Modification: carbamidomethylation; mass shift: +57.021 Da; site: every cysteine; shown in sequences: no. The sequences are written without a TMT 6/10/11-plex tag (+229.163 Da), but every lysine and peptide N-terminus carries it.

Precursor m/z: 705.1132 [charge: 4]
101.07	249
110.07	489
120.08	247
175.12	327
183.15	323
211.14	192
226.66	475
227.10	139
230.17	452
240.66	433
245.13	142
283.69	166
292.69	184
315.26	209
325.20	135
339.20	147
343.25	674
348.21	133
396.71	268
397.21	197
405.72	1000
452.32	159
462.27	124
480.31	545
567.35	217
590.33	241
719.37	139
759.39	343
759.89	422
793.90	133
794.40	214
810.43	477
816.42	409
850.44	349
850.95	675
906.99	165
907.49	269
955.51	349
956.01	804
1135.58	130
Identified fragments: 175.12 [y1 +R], 462.27 [y4 +SLS], 590.33 [y5 +Q], 719.37 [y6 +E], 816.42 [y7 +P], 1135.58 [y10 +TAF], 759.39 [y13++ +PER], 343.25 [b1 +L], 480.31 [b2 +H], 240.66 [b2++], 567.35 [b3 +S], 348.21 [b4++ +Q], 810.43 [b5 +D], 405.72 [b5++], 907.49 [b6 +P], 245.13 [y2-NH3], 793.90 [y14-H3PO4++], 850.44 [y15-H3PO4++], 906.99 [y16-H3PO4++], 955.51 [y17-H3PO4++], 339.20 [b4-H2O++], 396.71 [b5-H2O++], 397.21 [b5-NH3++], 315.26 [a1], 452.32 [a2], 183.15 [internal PL-CO], 211.14 [internal PL], 227.10 [internal PE], 101.07 [immonium Q], 110.07 [immonium H], 120.08 [immonium F], 230.17 [whole tag], 759.89 [y13++ M+1], 794.40 [y14-H3PO4++ M+1], 850.95 [y15-H3PO4++ M+1]
Top candidate: LHSQDPLLS(ph)PERTAFPEQSLSR (secure, 99%)
Modified residues: phosphorylation on S9 | Formula: C117[13C]4H195N33[15N]O41P | Precursor error: +6.2 ppm | Explained intensity: 86% | Cleavages seen: 13 of 21 | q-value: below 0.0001 | Protein: Protein shisa-6 (Shisa6, Q3UH99) | Organism: Mus musculus | Residues whose order the peaks leave open: L7-S9, P10-R12, T13-F15, S19-S21

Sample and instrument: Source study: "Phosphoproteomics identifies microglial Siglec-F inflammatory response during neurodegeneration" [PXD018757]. Biological source: Mus musculus. The sample: method: TMT labelled, phosphopeptide enrichment, LC-MS/MS. Enzyme: trypsin. Fragmentation = HCD.